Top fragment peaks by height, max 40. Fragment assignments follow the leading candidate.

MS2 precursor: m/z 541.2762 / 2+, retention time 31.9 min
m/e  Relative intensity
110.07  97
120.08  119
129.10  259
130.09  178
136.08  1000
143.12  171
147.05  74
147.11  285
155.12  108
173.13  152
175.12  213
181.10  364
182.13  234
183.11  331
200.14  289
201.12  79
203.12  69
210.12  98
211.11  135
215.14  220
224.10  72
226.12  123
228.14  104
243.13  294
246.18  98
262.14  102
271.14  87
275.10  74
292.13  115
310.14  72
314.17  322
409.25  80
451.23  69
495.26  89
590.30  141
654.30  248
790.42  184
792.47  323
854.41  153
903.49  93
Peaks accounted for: y1 = 147.11 | y2 = 246.18 | y5 = 654.30 | y7 = 854.41 | b2 = 228.14 | y1-18 = 129.10 | y1-17 = 130.09 | y5-64 = 590.30 | y7-64 = 790.42 | b2-18 = 210.12 | b2-17 = 211.11 | a2 = 200.14
Candidate sequences:
- QVSITC[Carbamidomethyl]M[Oxidation]VK, very strong
Precursor mass error: +6.6 ppm; Bonds covered: 4 of 8; Observed mass: 1080.538 Da; Order taken from the database: Q1-V2, S3-I4, T5-M7

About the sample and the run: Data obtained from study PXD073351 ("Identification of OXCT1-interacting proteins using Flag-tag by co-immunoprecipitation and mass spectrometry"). The sample was obtained from Homo sapiens. The study asks how the ketone body enzyme OXCT1, which enters the nucleus after glucose deprivation, acts in liver cancer cells and affects immunotherapy response. Flag-tagged OXCT1 or empty vector was expressed in Huh7 cells with or without glucose deprivation, and interacting proteins were identified by Flag immunoprecipitation and mass spectrometry. Recorded for this sample: strain: Huh7; material: cells; extract: Flag immunoprecipitate, in-gel trypsin digest. Enzyme: trypsin. Instrument used: Q Exactive HF-X. Fragmentation used: HCD.